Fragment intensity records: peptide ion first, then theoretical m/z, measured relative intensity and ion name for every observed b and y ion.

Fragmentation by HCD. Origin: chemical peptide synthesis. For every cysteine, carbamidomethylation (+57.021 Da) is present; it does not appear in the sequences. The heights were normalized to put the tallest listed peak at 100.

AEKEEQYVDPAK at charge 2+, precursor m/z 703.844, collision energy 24
315.203, 100% y3
1092.484, 66% b9
603.804, 62% y10 2+
1078.505, 29% y9
430.230, 22% y4
949.463, 20% y8
692.361, 14% y6
977.457, 14% b8
458.225, 12% b4
820.420, 11% y7
147.113, 10% y1
587.267, 9% b5
668.325, 8% y11 2+
715.326, 8% b6
529.298, 7% y5
1206.600, 7% y10
1260.574, 7% b11
329.182, 6% b3
878.389, 5% b7
201.087, 4% b2
218.150, 3% y2
1189.537, 1% b10

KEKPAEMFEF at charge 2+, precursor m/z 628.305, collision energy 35
166.086, 100% y1
814.413, 34% b7
386.240, 31% b3
961.481, 28% b8
683.372, 25% b6
258.145, 20% b2
407.710, 13% b7 2+
1090.524, 13% b9
295.129, 10% y2
481.244, 9% b8 2+
554.330, 7% b5
545.766, 7% b9 2+
442.197, 5% y3
870.370, 5% y7
998.465, 4% y8
342.190, 4% b6 2+
483.293, 2% b4

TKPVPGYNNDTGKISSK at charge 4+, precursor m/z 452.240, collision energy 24
460.897, 100% y13 3+
642.315, 67% y12 2+
532.273, 66% y10 2+
690.841, 37% y13 2+
613.804, 28% y11 2+
426.271, 26% b4
580.345, 16% b6
475.251, 10% y9 2+
230.150, 9% b2
147.113, 9% y1
409.539, 8% y11 3+
360.716, 7% y7 2+
321.177, 7% y3
526.270, 6% y15 3+
568.969, 4% y16 3+
835.452, 4% y8
434.261, 4% y4
720.425, 4% y7
619.377, 4% y6
372.208, 4% b7 2+
418.230, 3% y8 2+
262.166, 3% b5 2+
327.203, 3% b3
553.949, 2% b16 3+
234.145, 2% y2
949.495, 2% y9
743.388, 2% b14 2+
743.409, 2% b7
543.764, 2% b10 2+

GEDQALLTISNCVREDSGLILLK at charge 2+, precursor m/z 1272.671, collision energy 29
373.281, 100% y3
743.503, 72% y7
1603.847, 60% y14
614.278, 54% b6
1122.125, 54% y20 2+
1801.839, 47% b16
1029.992, 41% b19 2+
1817.979, 38% y16
260.197, 38% y2
727.362, 36% b7
486.365, 34% y4
1931.063, 30% y17
1143.076, 25% b21 2+
1086.534, 25% b20 2+
501.194, 21% b5
147.113, 21% y1
941.494, 19% b9
858.529, 18% y8
828.410, 18% b8
1058.096, 17% y19 2+

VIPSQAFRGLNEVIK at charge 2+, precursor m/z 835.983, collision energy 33
729.907, 100% y13 2+
1458.806, 35% y13
1312.701, 23% b12
147.113, 19% y1
260.197, 18% y2
1411.769, 11% b13
213.160, 10% b2
786.449, 6% y14 2+
1361.754, 5% y12
656.854, 5% b12 2+
1146.663, 4% y10
359.265, 4% y3
1524.853, 4% b14

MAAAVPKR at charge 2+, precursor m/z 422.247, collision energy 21
641.409, 100% y6
321.208, 74% y6 2+
400.267, 69% y3
203.085, 59% b2
570.372, 47% y5
356.727, 43% y7 2+
712.446, 42% y7
499.335, 35% y4
274.122, 34% b3
345.159, 26% b4
444.228, 14% b5
175.119, 6% y1
285.690, 4% y5 2+
250.171, 1% y4 2+

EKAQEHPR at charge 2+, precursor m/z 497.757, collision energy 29
737.369, 100% y6
272.172, 45% y2
666.332, 34% y5
175.119, 33% y1
433.236, 28% y7 2+
538.273, 15% y4
409.231, 13% y3
258.145, 9% b2

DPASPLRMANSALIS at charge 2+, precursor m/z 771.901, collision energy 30
1324.668, 100% b13
606.296, 92% b12 2+
1211.584, 88% b12
570.777, 66% b11 2+
371.156, 47% b4
662.838, 43% b13 2+
219.134, 37% y2
284.124, 34% b3
1172.646, 23% y11
527.261, 20% b10 2+
213.087, 18% b2
939.472, 14% b9
1140.547, 11% b11
1259.678, 9% y12
1053.515, 9% b10
737.394, 6% b7
470.239, 6% b9 2+
868.435, 4% b8
332.218, 3% y3
581.293, 2% b6